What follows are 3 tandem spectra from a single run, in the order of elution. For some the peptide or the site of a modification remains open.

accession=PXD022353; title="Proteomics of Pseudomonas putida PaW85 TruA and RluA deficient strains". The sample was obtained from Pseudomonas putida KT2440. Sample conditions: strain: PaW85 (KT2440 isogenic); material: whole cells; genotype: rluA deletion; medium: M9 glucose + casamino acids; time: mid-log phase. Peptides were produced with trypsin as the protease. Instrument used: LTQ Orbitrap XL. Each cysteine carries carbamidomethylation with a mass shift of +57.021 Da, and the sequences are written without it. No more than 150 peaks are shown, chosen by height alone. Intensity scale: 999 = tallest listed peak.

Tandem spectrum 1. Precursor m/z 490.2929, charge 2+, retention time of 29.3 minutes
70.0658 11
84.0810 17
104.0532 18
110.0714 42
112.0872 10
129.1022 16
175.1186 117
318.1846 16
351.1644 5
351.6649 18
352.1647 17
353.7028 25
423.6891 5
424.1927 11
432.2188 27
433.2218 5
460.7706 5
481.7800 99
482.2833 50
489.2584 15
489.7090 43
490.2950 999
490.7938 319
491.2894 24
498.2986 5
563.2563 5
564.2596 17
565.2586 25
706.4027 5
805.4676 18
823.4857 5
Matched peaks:
  110.0714 imm. H
  112.0872 imm. R-NH3
  175.1186 y1
  318.1846 b5++
  353.7028 b6++
  481.7800 precursor-NH3++
  482.2833 precursor-NH3++ isotope
  490.2950 precursor++
  490.7938 precursor++ isotope
  498.2986 b4
  706.4027 b6
  805.4676 b7
  823.4857 y7
Peptide: RIVEHAVR
P(correct): 0.70
Lower-ranked matches: something else, probability 0.30
Measured neutral mass: 978.571 Da

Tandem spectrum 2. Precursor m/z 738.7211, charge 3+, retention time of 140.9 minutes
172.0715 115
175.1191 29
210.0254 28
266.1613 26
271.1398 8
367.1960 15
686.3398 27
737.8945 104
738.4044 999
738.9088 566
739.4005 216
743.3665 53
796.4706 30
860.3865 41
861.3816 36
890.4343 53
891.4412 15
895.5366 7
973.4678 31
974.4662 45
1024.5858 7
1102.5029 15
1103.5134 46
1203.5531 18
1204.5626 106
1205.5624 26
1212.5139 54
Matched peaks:
  686.3398 y6
  743.3665 y7
  796.4706 b7
  890.4343 y8
  891.4412 y8 isotope
  895.5366 b8
  1024.5858 b9
Peptide: LREVVAQVEQTAFGPAQNEK
P(correct): 0.90
Mass error: -1.2 ppm | Taxon: Pseudomonas putida | Measured neutral mass: 2213.141 Da

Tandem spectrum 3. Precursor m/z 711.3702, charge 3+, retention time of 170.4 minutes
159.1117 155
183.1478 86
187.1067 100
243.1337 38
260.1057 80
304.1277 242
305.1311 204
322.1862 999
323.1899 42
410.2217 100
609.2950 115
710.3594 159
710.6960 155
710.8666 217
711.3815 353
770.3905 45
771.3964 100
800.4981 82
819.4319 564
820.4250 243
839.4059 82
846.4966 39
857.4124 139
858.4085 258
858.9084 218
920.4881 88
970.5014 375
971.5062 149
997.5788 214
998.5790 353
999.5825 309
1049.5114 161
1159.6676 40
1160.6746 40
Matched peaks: none
Peptide: none found
Measured neutral mass: 2131.089 Da